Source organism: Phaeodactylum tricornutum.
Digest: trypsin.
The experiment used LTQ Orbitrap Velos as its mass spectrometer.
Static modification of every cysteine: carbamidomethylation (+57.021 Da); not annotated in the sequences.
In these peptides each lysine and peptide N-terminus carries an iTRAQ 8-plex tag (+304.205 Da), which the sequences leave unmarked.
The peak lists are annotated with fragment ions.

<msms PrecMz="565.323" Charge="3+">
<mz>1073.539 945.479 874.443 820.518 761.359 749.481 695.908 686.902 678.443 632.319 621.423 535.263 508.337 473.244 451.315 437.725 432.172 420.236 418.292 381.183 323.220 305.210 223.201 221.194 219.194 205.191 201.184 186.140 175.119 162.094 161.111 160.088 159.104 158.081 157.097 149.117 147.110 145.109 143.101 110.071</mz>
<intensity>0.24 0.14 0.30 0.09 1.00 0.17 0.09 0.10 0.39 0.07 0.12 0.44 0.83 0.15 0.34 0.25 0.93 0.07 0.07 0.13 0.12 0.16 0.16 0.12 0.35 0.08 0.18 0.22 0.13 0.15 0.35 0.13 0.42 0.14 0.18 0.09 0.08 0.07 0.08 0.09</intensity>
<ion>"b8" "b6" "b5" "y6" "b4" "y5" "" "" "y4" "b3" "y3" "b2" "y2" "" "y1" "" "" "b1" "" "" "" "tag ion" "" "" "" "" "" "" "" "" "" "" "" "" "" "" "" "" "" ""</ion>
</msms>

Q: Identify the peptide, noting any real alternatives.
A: N[Deamidated]DPELAAGLGK 99%